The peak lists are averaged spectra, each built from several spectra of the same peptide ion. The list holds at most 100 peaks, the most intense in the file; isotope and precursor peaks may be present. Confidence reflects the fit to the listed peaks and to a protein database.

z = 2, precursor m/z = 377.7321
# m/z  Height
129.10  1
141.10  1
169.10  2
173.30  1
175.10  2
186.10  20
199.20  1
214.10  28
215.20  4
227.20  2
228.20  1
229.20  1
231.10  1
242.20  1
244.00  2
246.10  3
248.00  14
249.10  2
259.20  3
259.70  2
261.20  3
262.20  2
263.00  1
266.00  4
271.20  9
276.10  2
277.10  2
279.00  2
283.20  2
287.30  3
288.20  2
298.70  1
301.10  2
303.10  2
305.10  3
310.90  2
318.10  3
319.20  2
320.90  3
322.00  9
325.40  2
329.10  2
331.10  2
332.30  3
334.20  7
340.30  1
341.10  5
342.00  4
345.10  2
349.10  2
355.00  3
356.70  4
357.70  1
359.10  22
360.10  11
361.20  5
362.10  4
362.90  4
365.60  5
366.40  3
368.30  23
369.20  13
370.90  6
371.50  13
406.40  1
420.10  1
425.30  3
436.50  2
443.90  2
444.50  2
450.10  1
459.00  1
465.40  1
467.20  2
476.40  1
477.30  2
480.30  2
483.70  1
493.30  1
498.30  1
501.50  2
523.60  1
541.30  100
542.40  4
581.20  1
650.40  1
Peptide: NVPGVLR
P(correct): 95%
Lower-ranked matches: n/a
PTMs: none | Elemental formula: C33H59N11O9 | Calculated monoisotopic mass: 753.4497 Da | Matched intensity: 43% | Bonds covered: 4 of 6 | Protein: Putative D-3-phosphoglycerate dehydrogenase (SPCC364.07, P87228) | Position in protein: 403-409 | Organism: Schizosaccharomyces pombe
Explained peaks: 541.30 -> y5 | 214.10 -> b2 | 368.30 -> b4 | 186.10 -> a2 | 271.20 -> y2-NH3 or y5^2 | 542.40 -> y5 M+1 | 467.20 -> b5 | 175.10 -> y1

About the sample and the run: The sample originates from Schizosaccharomyces pombe. Spectra were acquired by CID fragmentation. Fragment tolerance: 0.5 m/z.